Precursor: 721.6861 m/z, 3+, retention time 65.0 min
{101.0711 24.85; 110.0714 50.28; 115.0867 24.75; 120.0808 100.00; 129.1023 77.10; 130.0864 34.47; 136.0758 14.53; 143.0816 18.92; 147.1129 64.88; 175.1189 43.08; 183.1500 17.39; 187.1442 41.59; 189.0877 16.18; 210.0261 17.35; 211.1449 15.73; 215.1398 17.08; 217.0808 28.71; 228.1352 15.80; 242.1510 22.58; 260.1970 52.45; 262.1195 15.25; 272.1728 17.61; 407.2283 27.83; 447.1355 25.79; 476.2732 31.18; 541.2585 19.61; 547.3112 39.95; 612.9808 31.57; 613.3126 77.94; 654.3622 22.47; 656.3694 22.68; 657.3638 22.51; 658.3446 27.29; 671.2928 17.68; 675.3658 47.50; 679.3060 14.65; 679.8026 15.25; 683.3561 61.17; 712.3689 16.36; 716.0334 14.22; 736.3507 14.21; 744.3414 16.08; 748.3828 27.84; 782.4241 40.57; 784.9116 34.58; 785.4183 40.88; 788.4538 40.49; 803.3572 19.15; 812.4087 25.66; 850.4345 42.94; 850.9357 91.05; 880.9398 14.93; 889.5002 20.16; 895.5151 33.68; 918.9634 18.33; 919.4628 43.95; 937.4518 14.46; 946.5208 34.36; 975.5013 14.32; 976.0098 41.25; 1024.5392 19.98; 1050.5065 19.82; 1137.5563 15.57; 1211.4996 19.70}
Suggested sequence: AAFNHFDKDGNGTIQASELK
ID confidence: confident
Mods: none; Molecular formula: C94H143N27O32; Error: -1.3 ppm; Backbone bonds with an ion: 12 of 19; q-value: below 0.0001
Peaks accounted for:
{101.0711 24.85 imm(Q); 110.0714 50.28 imm(H); 115.0867 24.75 a2; 120.0808 100.00 imm(F); 129.1023 77.10 y1-H2O; 130.0864 34.47 y1-NH3; 136.0758 14.53 unassigned; 143.0816 18.92 b2; 147.1129 64.88 y1; 175.1189 43.08 unassigned; 183.1500 17.39 unassigned; 187.1442 41.59 unassigned; 189.0877 16.18 unassigned; 210.0261 17.35 unassigned; 211.1449 15.73 unassigned; 215.1398 17.08 unassigned; 217.0808 28.71 unassigned; 228.1352 15.80 unassigned; 242.1510 22.58 unassigned; 260.1970 52.45 y2; 262.1195 15.25 unassigned; 272.1728 17.61 unassigned; 407.2283 27.83 unassigned; 447.1355 25.79 unassigned; 476.2732 31.18 y4; 541.2585 19.61 b5; 547.3112 39.95 y5; 612.9808 31.57 unassigned; 613.3126 77.94 unassigned; 654.3622 22.47 unassigned; 656.3694 22.68 unassigned; 657.3638 22.51 y6-H2O; 658.3446 27.29 y6-NH3; 671.2928 17.68 b6-NH3; 675.3658 47.50 y6; 679.3060 14.65 b13-H2O++; 679.8026 15.25 b13-NH3++; 683.3561 61.17 unassigned; 712.3689 16.36 unassigned; 716.0334 14.22 unassigned; 736.3507 14.21 unassigned; 744.3414 16.08 unassigned; 748.3828 27.84 unassigned; 782.4241 40.57 unassigned; 784.9116 34.58 unassigned; 785.4183 40.88 unassigned; 788.4538 40.49 y7; 803.3572 19.15 b7; 812.4087 25.66 unassigned; 850.4345 42.94 unassigned; 850.9357 91.05 unassigned; 880.9398 14.93 unassigned; 889.5002 20.16 y8; 895.5151 33.68 unassigned; 918.9634 18.33 unassigned; 919.4628 43.95 unassigned; 937.4518 14.46 y17++; 946.5208 34.36 y9; 975.5013 14.32 unassigned; 976.0098 41.25 unassigned; 1024.5392 19.98 unassigned; 1050.5065 19.82 unassigned; 1137.5563 15.57 unassigned; 1211.4996 19.70 unassigned}

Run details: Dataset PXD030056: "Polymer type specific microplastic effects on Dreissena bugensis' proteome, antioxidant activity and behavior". organism=Dreissena rostriformis bugensis. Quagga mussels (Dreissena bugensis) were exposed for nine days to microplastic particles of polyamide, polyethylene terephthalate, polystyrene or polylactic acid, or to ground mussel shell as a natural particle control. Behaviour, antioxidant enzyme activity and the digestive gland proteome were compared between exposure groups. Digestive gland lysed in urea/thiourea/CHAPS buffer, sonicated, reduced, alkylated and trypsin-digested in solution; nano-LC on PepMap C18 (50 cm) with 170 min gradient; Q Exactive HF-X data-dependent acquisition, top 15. Experimental condition: material: digestive gland. Protein digestion was performed with trypsin. Acquisition instrument: Q Exactive HF-X.